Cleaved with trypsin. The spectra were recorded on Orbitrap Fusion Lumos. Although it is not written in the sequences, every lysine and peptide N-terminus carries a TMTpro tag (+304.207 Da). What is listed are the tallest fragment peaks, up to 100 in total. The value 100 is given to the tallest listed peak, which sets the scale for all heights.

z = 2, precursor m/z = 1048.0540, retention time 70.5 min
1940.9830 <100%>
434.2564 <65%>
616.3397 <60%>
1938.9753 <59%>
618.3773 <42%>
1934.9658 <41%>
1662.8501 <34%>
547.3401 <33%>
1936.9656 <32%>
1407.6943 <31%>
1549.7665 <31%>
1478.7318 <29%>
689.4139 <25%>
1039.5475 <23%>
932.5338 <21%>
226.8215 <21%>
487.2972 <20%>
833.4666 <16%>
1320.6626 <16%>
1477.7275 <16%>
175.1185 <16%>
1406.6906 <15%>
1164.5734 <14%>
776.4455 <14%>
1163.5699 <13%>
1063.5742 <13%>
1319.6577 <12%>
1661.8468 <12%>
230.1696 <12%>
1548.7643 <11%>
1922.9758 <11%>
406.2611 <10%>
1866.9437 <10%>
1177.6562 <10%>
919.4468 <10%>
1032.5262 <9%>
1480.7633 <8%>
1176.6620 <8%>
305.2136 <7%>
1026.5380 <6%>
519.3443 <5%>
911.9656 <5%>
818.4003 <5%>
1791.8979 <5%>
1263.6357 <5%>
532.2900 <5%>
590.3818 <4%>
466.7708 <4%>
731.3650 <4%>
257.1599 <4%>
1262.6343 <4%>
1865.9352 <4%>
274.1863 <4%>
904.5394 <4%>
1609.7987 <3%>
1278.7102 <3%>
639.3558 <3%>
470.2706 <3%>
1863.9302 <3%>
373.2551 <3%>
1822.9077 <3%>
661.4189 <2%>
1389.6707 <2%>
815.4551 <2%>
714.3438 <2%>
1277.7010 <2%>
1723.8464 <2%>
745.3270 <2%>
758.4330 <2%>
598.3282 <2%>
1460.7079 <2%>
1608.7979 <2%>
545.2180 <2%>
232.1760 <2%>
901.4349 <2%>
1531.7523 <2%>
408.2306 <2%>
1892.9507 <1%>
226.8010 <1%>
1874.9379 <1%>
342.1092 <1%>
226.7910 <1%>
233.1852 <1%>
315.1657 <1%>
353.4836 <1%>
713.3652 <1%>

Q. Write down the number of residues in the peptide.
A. Peptide length = 17 residues.

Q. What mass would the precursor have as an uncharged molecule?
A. (m/z − 1.00728) × 2 = 2094.093 Da.

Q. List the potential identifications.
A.
#1 ELAASGVMLTSDENVVR 0.99

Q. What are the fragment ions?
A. 175.1185 y1 | 274.1863 y2 | 373.2551 y3 | 487.2972 y4 | 616.3397 y5 | 731.3650 y6 | 818.4003 y7 | 919.4468 y8 | 1032.5262 y9 | 1163.5699 y10 | 1262.6343 y11 | 1319.6577 y12 | 1406.6906 y13 | 1477.7275 y14 | 1548.7643 y15 | 1661.8468 y16 | 434.2564 b1 | 547.3401 b2 | 618.3773 b3 | 689.4139 b4 | 776.4455 b5 | 833.4666 b6 | 932.5338 b7 | 1063.5742 b8 | 1176.6620 b9 | 1277.7010 b10 | 1608.7979 b13 | 257.1599 y2-NH3 | 470.2706 y4-NH3 | 598.3282 y5-H2O | 714.3438 y6-NH3 | 901.4349 y8-H2O | 1389.6707 y13-NH3 | 1460.7079 y14-NH3 | 758.4330 b5-H2O | 815.4551 b6-H2O | 406.2611 a1 | 519.3443 a2 | 590.3818 a3 | 661.4189 a4 | 904.5394 a7 | 1039.5475 parent-NH3++ | 315.1657 internal ASGV | 305.2136 cleaved tag | 1164.5734 y10 13C | 1177.6562 b9 13C | 1263.6357 y11 13C | 1278.7102 b10 13C | 1320.6626 y12 13C | 1609.7987 b13 13C

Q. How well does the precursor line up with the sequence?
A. m/z calculated: 1048.0549. Resulting error: -0.8 ppm.

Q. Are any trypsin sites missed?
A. None were missed.

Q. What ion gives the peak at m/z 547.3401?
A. mz=547.3401; ion=b2; description=the first 2 residues (EL), charge 1+

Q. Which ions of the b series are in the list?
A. b1, b2, b3, b4, b5, b6, b7, b8, b9, b10 and b13.